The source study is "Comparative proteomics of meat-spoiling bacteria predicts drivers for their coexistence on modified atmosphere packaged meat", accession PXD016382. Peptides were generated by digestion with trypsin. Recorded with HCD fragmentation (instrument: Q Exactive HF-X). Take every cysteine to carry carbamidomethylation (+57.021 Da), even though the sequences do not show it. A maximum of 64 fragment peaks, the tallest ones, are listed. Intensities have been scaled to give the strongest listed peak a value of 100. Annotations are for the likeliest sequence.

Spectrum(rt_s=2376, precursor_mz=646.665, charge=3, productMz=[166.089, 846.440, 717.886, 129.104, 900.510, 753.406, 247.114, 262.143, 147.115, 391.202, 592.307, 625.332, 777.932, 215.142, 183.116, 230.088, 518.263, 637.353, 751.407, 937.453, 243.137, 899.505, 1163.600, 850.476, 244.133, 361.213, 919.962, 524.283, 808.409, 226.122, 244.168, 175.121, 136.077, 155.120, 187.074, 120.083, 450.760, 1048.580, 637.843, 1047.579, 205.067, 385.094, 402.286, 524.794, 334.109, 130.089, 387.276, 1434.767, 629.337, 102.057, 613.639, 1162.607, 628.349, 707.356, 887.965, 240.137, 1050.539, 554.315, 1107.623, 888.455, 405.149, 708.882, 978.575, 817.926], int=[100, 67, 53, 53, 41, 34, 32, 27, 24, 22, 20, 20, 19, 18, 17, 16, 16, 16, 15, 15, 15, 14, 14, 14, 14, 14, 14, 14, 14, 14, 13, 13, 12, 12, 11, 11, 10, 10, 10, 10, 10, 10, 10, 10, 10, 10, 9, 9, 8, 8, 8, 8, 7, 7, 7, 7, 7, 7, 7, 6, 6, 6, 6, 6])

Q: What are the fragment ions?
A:
102.057	E immonium
129.104	y1-18
130.089	y1-17
136.077	Y immonium
147.115	y1
183.116	b2-64
240.137	b3-64
244.133	y2-18
247.114	b2
262.143	y2
334.109	int(M[Oxidation]GE)
361.213	y3
391.202	int(NLY)
405.149	int(M[Oxidation]GEA)
524.283	y4
554.315	y9^2
613.639	y16^3
625.332	p-64^3
708.882	y12-18^2
717.886	y12^2
751.407	y6
753.406	y13^2
817.926	y14^2
846.440	y15^2
850.476	y7
919.962	y16^2
978.575	y8
1107.623	y9
1434.767	y12

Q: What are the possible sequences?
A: VM[Oxidation]GEAPTEEKVNLYVDK, probability 99%